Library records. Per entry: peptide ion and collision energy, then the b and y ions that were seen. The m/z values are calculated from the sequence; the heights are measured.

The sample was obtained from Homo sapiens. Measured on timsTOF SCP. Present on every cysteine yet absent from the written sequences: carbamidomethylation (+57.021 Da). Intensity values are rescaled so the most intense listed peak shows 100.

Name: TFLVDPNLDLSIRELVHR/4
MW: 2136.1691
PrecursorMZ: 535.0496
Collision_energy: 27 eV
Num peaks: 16
249.123 64 b2
312.178 84 y2
362.207 57 b3
411.246 47 y3
461.276 64 b4
461.783 85 y7++
524.330 100 y4
561.841 57 y9++
576.303 22 b5
619.354 79 y10++
653.373 27 y5
675.896 69 y11++
781.444 9 y13++
787.398 36 b7
900.483 39 b8
1015.509 38 b9

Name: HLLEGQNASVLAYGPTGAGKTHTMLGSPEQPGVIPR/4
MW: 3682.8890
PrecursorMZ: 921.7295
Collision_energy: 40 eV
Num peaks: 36
251.150 41 b2
272.172 38 y2
319.703 38 y6++
364.234 54 b3
385.256 41 y3
396.704 48 b7++
432.222 52 b8++
475.738 37 b9++
484.324 36 y4
493.277 41 b4
496.780 72 y9++
525.272 29 b10++
540.296 24 y10++
541.346 58 y5
550.298 100 b5
568.807 53 y11++
581.814 84 b11++
617.333 54 b12++
625.349 47 y12++
638.398 61 y6
678.357 48 b6
698.865 44 b13++
727.375 25 b14++
766.457 41 y7
792.400 17 b7
809.922 36 y15++
863.437 37 b8
890.455 50 b18++
950.469 37 b9
988.523 36 y19++
992.552 18 y9
1017.033 34 y20++
1049.537 8 b10
1136.606 33 y11
1144.594 33 y23++
1162.621 45 b11

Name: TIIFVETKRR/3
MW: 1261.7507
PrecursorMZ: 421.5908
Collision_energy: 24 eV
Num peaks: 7
394.741 82 y6++
459.315 90 y3
468.275 94 y7++
524.817 94 y8++
581.359 86 y9++
689.405 100 y5
788.474 39 y6

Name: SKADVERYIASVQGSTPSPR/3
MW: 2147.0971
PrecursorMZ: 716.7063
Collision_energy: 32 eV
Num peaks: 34
216.134 16 b2
272.172 28 y2
287.171 30 b3
402.198 45 b4
415.212 6 y8++
456.257 100 y4
464.746 29 y9++
475.241 42 b8++
501.267 25 b5
531.783 49 b9++
557.304 33 y5
567.301 40 b10++
600.323 38 y12++
610.817 30 b11++
630.309 36 b6
644.336 5 y6
660.351 40 b12++
701.358 36 y7
724.381 28 b13++
752.891 37 b14++
759.905 18 y14++
786.410 12 b7
796.407 28 b15++
824.426 25 y15++
829.416 26 y8
846.931 25 b16++
873.960 40 y16++
928.485 21 y9
931.474 41 y17++
966.992 37 y18++
1015.517 26 y10
1062.558 11 b9
1086.554 21 y11
1133.595 25 b10

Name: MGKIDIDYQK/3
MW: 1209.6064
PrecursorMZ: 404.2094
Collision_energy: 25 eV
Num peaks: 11
275.171 67 y2
317.164 45 b3
430.248 46 b4
438.235 77 y3
511.779 100 y8++
540.290 83 y9++
545.275 60 b5
553.262 53 y4
666.346 59 y5
781.373 47 y6
894.457 94 y7

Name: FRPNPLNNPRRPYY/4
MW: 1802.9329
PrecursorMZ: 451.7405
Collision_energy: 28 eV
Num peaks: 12
258.140 47 b4++
304.177 71 b2
401.230 34 b3
420.230 53 b7++
426.230 96 y6++
483.251 100 y7++
515.273 37 b4
540.273 83 y8++
596.815 71 y9++
612.325 84 b5
645.341 31 y10++
839.452 76 b7

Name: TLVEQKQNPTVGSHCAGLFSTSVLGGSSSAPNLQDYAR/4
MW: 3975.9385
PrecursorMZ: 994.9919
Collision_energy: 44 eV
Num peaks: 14
409.219 43 y3
488.746 49 y8++
524.265 30 y9++
571.309 42 b5
611.297 100 y11++
652.305 63 y5
768.376 56 y15++
879.432 39 y7
904.441 38 b17++
941.505 36 b8
960.983 68 b18++
976.485 19 y8
1047.522 33 y9
1308.618 34 y12

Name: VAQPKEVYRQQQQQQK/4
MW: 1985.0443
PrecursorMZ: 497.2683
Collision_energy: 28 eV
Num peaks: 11
275.171 98 y2
396.224 67 b4
403.230 27 y3
458.236 58 y7++
458.250 31 b8++
524.319 98 b5
600.330 100 b10++
617.818 98 y9++
659.347 78 y5
667.352 100 y10++
844.447 62 y13++

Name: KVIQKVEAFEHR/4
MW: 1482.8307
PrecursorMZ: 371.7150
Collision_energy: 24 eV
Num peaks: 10
228.171 41 b2
312.178 89 y2
341.255 100 b3
394.688 79 y6++
441.220 60 y3
572.299 86 y9++
588.289 53 y4
659.326 79 y5
788.369 22 y6
887.437 27 y7

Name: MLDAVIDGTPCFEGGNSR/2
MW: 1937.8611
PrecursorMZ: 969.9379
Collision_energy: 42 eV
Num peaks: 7
245.132 39 b2
262.151 89 y2
490.237 41 y5
619.279 66 y6
815.397 43 b8
916.444 100 b9
1023.431 64 y9